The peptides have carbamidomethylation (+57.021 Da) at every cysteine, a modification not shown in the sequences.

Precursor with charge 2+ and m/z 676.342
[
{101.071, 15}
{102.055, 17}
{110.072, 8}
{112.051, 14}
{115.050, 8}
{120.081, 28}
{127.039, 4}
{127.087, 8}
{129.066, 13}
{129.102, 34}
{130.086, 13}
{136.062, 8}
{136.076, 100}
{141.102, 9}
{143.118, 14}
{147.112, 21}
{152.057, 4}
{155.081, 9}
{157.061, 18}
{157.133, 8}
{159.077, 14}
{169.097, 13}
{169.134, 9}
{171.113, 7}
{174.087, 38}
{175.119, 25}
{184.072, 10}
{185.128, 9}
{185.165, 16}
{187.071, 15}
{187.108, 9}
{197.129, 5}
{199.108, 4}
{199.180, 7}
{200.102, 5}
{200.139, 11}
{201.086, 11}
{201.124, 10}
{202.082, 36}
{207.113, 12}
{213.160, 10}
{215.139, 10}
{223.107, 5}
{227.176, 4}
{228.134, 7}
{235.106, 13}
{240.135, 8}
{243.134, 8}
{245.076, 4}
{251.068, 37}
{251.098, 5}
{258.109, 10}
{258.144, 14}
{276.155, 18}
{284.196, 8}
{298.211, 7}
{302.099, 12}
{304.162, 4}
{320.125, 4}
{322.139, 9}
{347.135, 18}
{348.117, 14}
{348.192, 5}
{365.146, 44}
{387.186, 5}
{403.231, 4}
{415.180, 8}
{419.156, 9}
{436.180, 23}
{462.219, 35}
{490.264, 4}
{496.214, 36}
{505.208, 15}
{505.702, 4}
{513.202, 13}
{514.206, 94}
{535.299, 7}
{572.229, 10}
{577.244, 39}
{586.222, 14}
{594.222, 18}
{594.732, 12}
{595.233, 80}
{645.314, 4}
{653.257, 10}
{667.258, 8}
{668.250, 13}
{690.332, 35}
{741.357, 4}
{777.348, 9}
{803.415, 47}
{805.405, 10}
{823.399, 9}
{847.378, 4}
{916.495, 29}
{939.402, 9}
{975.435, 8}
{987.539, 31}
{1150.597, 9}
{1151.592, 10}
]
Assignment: NSYAILIDGEEK
Estimated confidence: near certain
Mods: none | Calculated mass: 1350.6667 Da | Matched intensity: 44% | Taxon: Chlorella vulgaris | Measured neutral mass: 1350.669 Da
Assigned peaks:
136.076 imm(Y)
803.415 y7+
365.146 b3+
577.244 y5+
174.087 a2+
202.082 b2+
462.219 y4+
690.332 y6+
129.102 y1-H2O+
987.539 y9+
916.495 y8+
436.180 b4+
147.112 y1+
347.135 b3-H2O+
276.155 y2+
102.055 imm(E)
348.117 b3-NH3+
258.144 y2-H2O+
130.086 y1-NH3+
302.099 DGE internal
184.072 b2-H2O+
1151.592 y10+ iso1
1150.597 y10+
419.156 b4-NH3+
322.139 SYA internal
415.180 IDGE internal
298.211 AIL internal
348.192 YAI internal
387.186 y3-H2O+
645.314 b6-NH3+

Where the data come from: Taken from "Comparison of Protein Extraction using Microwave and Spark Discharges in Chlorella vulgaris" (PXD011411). Sample: Chlorella vulgaris. Experimental condition: material: whole cells; treatment: spark discharge; extract: pellet; time: directly processed. Peptides were generated by digestion with trypsin. Acquisition: HCD on Q Exactive.